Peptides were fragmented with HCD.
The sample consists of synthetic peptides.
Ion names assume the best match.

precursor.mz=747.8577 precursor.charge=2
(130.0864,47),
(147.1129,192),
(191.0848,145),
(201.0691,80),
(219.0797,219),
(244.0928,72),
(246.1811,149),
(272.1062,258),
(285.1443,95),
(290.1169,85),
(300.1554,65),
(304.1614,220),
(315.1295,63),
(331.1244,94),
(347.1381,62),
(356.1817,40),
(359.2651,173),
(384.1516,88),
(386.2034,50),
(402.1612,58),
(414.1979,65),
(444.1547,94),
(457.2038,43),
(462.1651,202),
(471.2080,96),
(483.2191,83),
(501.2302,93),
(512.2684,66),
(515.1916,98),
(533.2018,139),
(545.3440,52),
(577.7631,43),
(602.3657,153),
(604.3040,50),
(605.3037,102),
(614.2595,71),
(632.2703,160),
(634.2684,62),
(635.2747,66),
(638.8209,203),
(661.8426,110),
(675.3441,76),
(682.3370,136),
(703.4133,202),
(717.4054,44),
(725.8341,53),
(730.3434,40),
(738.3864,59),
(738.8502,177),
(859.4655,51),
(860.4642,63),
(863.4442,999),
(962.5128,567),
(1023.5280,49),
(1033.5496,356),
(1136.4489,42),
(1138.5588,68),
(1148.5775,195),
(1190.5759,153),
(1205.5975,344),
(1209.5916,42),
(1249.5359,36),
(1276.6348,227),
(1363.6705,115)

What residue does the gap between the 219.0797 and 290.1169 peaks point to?
A gap of 71.0372 fits alanine (A), residue mass 71.0371.

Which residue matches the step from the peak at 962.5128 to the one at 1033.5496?
The step is 71.0368; alanine (A) has residue mass 71.0371 and matches it.

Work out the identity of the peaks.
{"y(1)": 147.11, "y(2)": 246.18, "y(3)": 359.27, "y(4)": 545.34, "y(5)": 602.37, "y(6)": 703.41, "y(7)": 863.44, "y(8)": 962.51, "y(9)": 1033.55, "y(10)": 1148.58, "y(11)": 1205.60, "y(12)": 1276.63, "y(12)^2+": 638.82, "y(13)": 1363.67, "y(13)^2+": 682.34, "b(2)": 219.08, "b(3)": 290.12, "b(4)": 347.14, "b(5)": 462.17, "b(6)": 533.20, "b(7)": 632.27, "b(11)": 1136.45, "b(12)": 1249.54, "y(1)-NH3": 130.09, "b(2)-H2O": 201.07, "b(3)-H2O": 272.11, "b(5)-H2O": 444.15, "b(6)-H2O": 515.19, "b(7)-H2O": 614.26, "a(2)": 191.08, "prec-H2O^2+": 738.85, "internal AGD": 244.09, "internal AGDA": 315.13, "internal SAGD": 331.12}

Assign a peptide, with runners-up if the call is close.
1. MSAGDAVC(cam)TGWLVK 99%

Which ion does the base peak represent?
Ion: y(7). m/z: 863.4442. Corresponds to the last 7 residues (CTGWLVK), charge 1+.

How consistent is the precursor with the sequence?
Theoretical m/z 747.8576; mass error +0.1 ppm.